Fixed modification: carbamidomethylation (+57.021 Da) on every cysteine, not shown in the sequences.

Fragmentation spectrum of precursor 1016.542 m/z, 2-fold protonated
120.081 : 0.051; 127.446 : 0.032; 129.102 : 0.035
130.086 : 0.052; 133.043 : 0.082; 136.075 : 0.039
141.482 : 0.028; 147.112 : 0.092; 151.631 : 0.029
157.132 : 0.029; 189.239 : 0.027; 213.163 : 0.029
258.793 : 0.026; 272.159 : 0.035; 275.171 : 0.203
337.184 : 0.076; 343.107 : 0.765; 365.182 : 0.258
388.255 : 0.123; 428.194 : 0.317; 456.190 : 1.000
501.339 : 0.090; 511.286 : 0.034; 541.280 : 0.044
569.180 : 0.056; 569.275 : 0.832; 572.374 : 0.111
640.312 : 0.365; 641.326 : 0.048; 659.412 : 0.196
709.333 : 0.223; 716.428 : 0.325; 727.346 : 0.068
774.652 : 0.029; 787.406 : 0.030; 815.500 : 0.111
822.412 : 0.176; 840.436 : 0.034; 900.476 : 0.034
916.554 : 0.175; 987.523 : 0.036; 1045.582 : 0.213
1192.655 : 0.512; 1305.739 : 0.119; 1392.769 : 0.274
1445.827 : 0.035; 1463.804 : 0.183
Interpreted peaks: 147.112 [y1 +K], 275.171 [y3 +GA], 388.255 [y4 +L], 501.339 [y5 +L], 572.374 [y6 +A], 659.412 [y7 +S], 716.428 [y8 +G], 815.500 [y9 +V], 916.554 [y10 +T], 1045.582 [y11 +E], 1192.655 [y12 +F], 1305.739 [y13 +I], 1392.769 [y14 +S], 1463.804 [y15 +A], 343.107 [b3 +[Gln->pyro-Glu]-QAC], 456.190 [b4 +I], 569.275 [b5 +L], 640.312 [b6 +A], 727.346 [b7 +S], 129.102 [y1-H2O], 130.086 [y1-NH3], 709.333 [b7-H2O], 822.412 [b8-H2O], 428.194 [a4], 541.280 [a5], 272.159 [internal LAS], 120.081 [imm(F)], 133.043 [imm(C(cam))]
Putative peptide: [Gln->pyro-Glu]-QACILASIFETVGSALLGAK
Estimated probability: 99%
Competing matches: none close
Mods: cyclisation to pyroglutamate on the N-terminus
Bonds covered: 16 of 19
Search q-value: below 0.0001
Source protein: Sodium-dependent phosphate transporter 1 (Slc20a1, Q61609)
Position in protein: 65-84
Species: Mus musculus

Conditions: Source organism: Mus musculus. Conditions of this sample: genotype: wild type; material: forebrain; extract: integral membrane fraction (carbonate-extracted); time: adult. Cleavage enzyme: trypsin.